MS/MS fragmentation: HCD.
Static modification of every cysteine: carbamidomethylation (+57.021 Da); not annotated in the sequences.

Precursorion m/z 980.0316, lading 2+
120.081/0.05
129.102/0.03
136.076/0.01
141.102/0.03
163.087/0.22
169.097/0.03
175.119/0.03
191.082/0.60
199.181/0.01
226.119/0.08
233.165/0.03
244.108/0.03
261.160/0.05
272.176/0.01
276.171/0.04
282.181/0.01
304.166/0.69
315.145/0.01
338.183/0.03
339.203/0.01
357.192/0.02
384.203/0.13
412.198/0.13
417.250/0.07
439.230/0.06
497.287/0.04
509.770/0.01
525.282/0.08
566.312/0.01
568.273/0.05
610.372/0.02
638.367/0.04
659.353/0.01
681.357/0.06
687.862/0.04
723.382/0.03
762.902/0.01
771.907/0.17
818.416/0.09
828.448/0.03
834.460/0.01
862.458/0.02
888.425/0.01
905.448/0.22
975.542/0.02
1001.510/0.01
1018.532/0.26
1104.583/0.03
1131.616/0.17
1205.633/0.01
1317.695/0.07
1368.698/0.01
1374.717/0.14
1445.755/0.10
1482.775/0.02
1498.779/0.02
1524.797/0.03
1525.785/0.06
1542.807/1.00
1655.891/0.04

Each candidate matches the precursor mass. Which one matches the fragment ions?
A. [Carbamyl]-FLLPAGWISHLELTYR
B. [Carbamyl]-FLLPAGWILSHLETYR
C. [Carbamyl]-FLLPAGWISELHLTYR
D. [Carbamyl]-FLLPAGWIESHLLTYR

B fits best.

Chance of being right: 0.99
Labelled peaks: y1 at 175.119 | y2 at 338.183 | y3 at 439.230 | y4 at 568.273 | y5 at 681.357 | y6 at 818.416 | y7 at 905.448 | y8 at 1018.532 | y8²⁺ at 509.770 | y9 at 1131.616 | y9²⁺ at 566.312 | y10 at 1317.695 | y10²⁺ at 659.353 | y11 at 1374.717 | y11²⁺ at 687.862 | y12 at 1445.755 | y12²⁺ at 723.382 | y13 at 1542.807 | y13²⁺ at 771.907 | y14 at 1655.891 | b1 at 191.082 | b2 at 304.166 | b3 at 417.250 | b7 at 828.448 | y7-NH3 at 888.425 | y8-NH3 at 1001.510 | y13-H2O at 1524.797 | y13-NH3 at 1525.785 | y13-H2O²⁺ at 762.902 | a1 at 163.087 | a2 at 276.171 | internal-PA-CO at 141.102 | internal-PA at 169.097 | internal-PAG at 226.119 | internal-GW at 244.108 | internal-LPA at 282.181 | internal-AGW at 315.145 | internal-LPAG at 339.203 | internal-GWI at 357.192 | internal-PAGW at 412.198 | internal-PAGWI at 525.282 | internal-PAGWIL at 638.367 | F immonium at 120.081 | Y immonium at 136.076